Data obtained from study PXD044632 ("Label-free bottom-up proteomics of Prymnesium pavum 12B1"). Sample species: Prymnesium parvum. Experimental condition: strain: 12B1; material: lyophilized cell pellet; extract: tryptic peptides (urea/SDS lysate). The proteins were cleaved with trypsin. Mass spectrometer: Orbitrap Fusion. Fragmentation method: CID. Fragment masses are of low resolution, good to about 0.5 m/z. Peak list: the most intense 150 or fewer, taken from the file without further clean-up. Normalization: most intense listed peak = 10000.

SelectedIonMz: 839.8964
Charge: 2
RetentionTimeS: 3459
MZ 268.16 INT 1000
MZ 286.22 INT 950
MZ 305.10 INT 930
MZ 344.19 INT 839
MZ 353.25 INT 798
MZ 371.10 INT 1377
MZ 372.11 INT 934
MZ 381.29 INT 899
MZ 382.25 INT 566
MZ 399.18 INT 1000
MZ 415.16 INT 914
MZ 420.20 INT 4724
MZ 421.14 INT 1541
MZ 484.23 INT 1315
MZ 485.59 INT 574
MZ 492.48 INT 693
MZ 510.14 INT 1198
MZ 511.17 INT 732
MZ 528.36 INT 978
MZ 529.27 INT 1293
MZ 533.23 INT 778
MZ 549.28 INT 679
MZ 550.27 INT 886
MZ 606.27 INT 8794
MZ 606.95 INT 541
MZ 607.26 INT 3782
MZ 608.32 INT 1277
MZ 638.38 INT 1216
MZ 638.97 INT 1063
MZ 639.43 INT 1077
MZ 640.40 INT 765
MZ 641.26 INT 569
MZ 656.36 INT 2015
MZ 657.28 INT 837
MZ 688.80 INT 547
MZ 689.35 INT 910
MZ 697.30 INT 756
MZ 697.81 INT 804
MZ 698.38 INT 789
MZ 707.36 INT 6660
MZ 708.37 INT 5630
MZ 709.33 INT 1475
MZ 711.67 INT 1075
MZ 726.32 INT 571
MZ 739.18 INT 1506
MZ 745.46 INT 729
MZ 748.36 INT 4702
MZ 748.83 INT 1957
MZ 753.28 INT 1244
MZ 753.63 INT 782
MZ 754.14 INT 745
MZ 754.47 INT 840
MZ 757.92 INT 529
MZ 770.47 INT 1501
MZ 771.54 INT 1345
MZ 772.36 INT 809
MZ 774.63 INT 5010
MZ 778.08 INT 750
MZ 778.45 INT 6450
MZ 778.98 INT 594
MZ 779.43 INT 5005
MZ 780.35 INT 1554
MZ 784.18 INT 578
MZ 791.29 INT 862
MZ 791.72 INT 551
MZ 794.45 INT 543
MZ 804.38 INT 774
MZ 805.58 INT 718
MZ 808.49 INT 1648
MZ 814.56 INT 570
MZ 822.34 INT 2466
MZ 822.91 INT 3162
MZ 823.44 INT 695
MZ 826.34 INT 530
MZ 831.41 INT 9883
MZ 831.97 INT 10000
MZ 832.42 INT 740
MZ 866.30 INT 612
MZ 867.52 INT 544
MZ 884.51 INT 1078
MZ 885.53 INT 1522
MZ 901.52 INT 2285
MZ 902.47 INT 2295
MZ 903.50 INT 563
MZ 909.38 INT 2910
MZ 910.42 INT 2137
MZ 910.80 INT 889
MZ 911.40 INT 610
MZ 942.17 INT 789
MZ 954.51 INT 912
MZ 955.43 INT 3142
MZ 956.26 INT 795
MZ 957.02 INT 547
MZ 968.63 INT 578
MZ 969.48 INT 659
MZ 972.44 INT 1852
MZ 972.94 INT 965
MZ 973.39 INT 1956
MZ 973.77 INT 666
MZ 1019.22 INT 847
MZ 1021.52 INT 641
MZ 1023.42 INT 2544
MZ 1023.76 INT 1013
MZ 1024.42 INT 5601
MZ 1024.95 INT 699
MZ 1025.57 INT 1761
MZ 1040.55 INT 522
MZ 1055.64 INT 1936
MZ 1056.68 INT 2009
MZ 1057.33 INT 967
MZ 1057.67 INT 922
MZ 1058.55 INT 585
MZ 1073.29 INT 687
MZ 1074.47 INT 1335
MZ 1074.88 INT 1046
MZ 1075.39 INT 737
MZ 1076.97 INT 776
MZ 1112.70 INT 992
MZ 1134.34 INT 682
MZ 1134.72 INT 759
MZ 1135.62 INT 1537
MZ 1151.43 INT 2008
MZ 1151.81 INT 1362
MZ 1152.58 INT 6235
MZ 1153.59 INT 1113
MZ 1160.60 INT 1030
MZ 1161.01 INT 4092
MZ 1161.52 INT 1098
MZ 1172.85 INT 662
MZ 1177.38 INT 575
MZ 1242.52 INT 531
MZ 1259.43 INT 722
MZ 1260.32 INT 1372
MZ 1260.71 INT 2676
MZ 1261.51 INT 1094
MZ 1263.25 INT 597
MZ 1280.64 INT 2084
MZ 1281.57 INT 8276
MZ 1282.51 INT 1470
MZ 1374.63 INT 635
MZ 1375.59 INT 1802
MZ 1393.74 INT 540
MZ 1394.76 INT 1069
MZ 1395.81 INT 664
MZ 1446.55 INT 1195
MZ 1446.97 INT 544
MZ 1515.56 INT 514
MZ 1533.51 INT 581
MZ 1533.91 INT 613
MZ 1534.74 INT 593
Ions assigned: b3-H2O = 268.16, b3 = 286.22, y3 = 305.10, b4-H2O = 381.29, b4 = 399.18, y4 = 420.20, y4 isotope = 421.14, b5 = 528.36, y5 = 549.28, y6 = 606.27, b6-H2O = 638.38, b6 = 656.36, b6 isotope = 657.28, y7-H2O = 689.35, y13++ = 697.30, y7 = 707.36, b7 = 770.47, y8 = 778.45, b8-NH3 = 884.51, b8 = 901.52, y9 = 909.38, y9 isotope = 910.42, b9-H2O = 954.51, b9-NH3 = 955.43, b9-NH3 isotope = 956.26, b9 = 972.44, y10 = 1023.42, y11 = 1151.43, b12-NH3 = 1242.52, y12 = 1280.64, b13 = 1374.63, y13-H2O = 1375.59, y13 = 1393.74
Interpretation: IATLEQNMATGEDASK
Confidence: high, 99%
Modified residues: none | Molecular formula: C68H115N19O28S | Calculated monoisotopic mass: 1677.7880 Da | Precursor mass error: -5.8 ppm | Matched intensity: 28% | From protein: Sec1-like protein (AB1Y20_000015, A0AB34K790) | Organism: Prymnesium parvum | Residues the ladder does not order: I1-T3, A14-K16